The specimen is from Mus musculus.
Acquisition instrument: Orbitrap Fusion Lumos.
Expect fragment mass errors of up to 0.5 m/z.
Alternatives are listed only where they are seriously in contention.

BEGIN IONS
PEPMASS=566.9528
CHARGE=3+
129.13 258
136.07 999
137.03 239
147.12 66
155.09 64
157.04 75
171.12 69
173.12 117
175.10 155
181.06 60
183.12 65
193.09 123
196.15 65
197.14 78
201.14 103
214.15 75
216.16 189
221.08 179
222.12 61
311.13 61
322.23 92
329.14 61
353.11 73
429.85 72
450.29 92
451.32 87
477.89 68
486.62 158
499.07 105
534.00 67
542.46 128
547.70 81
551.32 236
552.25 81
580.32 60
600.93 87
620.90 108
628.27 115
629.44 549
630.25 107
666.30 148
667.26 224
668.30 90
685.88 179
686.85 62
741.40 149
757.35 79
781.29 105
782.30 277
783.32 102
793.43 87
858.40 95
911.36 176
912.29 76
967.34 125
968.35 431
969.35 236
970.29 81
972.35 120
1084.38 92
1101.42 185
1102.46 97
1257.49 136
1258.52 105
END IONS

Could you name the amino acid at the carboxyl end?
Arginine, i.e. R.

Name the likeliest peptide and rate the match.
QGEALVKGGY[Phospho]ICKPR (almost certain)

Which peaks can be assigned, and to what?
551.32 [y9++]; 1101.42 [y9]; 175.10 [y1]; 542.46 [b10++]; 499.07 [b5]; 1102.46 [y9 iso1]; 600.93 [y10++]; 757.35 [y13++]; 157.04 [y1-H2O]; 580.32 [b6-H2O]

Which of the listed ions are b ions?
b5 and b10.